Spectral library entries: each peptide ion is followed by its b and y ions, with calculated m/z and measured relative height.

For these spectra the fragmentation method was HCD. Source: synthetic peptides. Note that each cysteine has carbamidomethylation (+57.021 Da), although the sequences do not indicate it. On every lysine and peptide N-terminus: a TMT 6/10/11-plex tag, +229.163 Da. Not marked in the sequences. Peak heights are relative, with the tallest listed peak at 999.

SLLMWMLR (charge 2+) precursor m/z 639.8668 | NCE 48
{175.119, 909} y1+
{288.203, 100} y2+
{317.202, 410} b1+
{419.243, 60} y3+
{430.286, 799} b2+
{543.370, 999} b3+
{605.323, 50} y4+
{674.411, 599} b4+
{736.363, 40} y5+
{860.490, 50} b5+

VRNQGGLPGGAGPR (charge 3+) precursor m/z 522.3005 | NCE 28
{175.119, 80} y1+
{243.174, 80} b2++
{272.172, 20} y2+
{300.195, 130} b3++
{306.167, 999} y7++
{329.193, 30} y3+
{329.239, 20} b1+
{362.709, 30} y8++
{364.224, 50} b4++
{392.735, 20} b5++
{421.246, 100} b6++
{457.252, 40} y5+
{477.788, 549} b7++
{514.273, 140} y6+
{526.314, 50} b8++
{554.825, 70} b9++
{583.336, 120} b10++
{611.326, 599} y7+
{618.854, 250} b11++
{647.365, 310} b12++
{695.891, 30} b13++
{724.410, 30} y8+
{781.432, 30} y9+
{838.453, 30} y10+
{954.568, 70} b7+

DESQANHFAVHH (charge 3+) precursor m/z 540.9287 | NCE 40
{156.077, 999} y1+
{293.136, 60} y2+
{345.197, 80} b1+
{374.188, 20} y6++
{392.204, 20} y3+
{463.241, 40} y4+
{474.240, 100} b2+
{506.238, 390} b7++
{561.272, 100} b3+
{579.773, 180} b8++
{610.310, 70} y5+
{615.291, 230} b9++
{664.825, 40} b10++
{689.330, 150} b4+
{747.369, 10} y6+
{760.367, 130} b5+
{874.410, 280} b6+
{1011.469, 30} b7+
{1229.575, 20} b9+